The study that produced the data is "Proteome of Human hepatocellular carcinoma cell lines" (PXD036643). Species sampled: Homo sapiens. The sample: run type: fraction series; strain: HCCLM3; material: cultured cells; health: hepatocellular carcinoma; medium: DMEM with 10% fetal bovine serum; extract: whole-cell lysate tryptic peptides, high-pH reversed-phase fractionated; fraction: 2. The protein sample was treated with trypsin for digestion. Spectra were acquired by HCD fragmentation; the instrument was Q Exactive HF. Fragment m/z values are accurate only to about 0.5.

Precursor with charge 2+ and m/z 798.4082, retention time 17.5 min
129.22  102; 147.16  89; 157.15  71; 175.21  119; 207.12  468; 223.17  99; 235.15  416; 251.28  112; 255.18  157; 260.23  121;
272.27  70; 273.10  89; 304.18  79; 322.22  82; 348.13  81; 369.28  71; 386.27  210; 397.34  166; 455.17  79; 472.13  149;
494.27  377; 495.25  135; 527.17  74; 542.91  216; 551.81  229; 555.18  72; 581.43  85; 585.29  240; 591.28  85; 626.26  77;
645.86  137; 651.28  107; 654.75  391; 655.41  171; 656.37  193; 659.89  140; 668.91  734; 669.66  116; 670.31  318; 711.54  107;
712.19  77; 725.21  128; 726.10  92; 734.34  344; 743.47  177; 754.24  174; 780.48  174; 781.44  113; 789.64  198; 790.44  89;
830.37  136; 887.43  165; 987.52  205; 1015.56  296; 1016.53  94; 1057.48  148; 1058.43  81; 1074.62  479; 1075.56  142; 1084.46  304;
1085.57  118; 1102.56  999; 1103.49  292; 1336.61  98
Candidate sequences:
1) RGEEIASSGQSPHIK (very strong, 99%)
Modified residues: none; Chemical formula: C66H110N22O24; Share of listed intensity explained: 48%; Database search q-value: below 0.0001; From protein: Peroxiredoxin-like 2C (PRXL2C, Q7RTV5); Measured neutral mass: 1594.802 Da; Order taken from the database: R1-E4
Annotated peaks:
b11 1102.56
b13 2+ 668.91
y4 494.27
b11-H2O 1084.46
b10 1015.56
b11 iso1 1103.49
b5 585.29
b11 2+ 551.81
a10 987.52
p-H2O 2+ 789.64
b6 656.37
b7 743.47
y3 397.34
b9 887.43
b4 472.13
b8 830.37
y4 iso1 495.25
y2 260.23
y14-H2O 2+ 711.54
a1 or y1-H2O 129.22
b13 1336.61
b10 iso1 1016.53
y1 147.16
y5 581.43
b4-NH3 455.17